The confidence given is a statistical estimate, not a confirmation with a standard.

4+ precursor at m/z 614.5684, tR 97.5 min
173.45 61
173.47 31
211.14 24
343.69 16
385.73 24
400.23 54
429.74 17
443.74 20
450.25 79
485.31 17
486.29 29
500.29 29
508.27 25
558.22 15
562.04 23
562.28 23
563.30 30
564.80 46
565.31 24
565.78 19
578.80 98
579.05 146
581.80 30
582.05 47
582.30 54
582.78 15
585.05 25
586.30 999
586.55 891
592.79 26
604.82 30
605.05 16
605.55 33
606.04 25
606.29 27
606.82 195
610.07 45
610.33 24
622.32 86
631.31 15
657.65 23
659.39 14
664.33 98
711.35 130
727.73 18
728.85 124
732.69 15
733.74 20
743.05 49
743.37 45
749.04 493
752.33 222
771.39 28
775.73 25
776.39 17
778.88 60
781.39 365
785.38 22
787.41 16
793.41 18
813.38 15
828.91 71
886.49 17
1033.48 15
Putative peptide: LPLGRFDSLEDSPEEREPLQK
ID confidence: confident
Modifications: none
Formula: C107H171N29O37
Matched intensity: 75%
Backbone bonds with an ion: 12 of 20
From protein: Succinate dehydrogenase assembly factor 4, mitochondrial (Sdhaf4, Q8BTE0)
Location: 49-69
Precursor neutral mass: 2454.244 Da
Order taken from the database: G4-D7, P13-E14, R16-E17, P18-K21
Annotated peaks: [(211.14, "b2"), (385.73, "y6 2+"), (400.23, "b7 2+"), (443.74, "b8 2+"), (450.25, "y7 2+"), (485.31, "y4"), (500.29, "b9 2+"), (562.04, "y19 4+"), (562.28, "y19 4+ 13C"), (563.30, "y9 2+"), (564.80, "b10 2+"), (586.30, "y20 4+"), (586.55, "y20 4+ 13C"), (606.82, "y10 2+"), (610.07, "p-H2O 4+"), (622.32, "b11 2+"), (657.65, "b17 3+"), (664.33, "y11 2+"), (711.35, "y18 3+"), (728.85, "y12 2+"), (749.04, "y19 3+"), (776.39, "y13-H2O 2+"), (778.88, "b14 2+"), (781.39, "y20 3+"), (785.38, "y13 2+"), (828.91, "y14 2+"), (886.49, "b8")]

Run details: Organism of origin: Mus musculus. The sample: run type: fraction series; strain: C57BL/6; material: cerebellum; extract: synaptosome fraction; treatment: DSSO cross-linking; fraction: SCX fraction 18. The protein sample was treated with trypsin for digestion. Instrument = LTQ Orbitrap Elite; fragmentation = CID.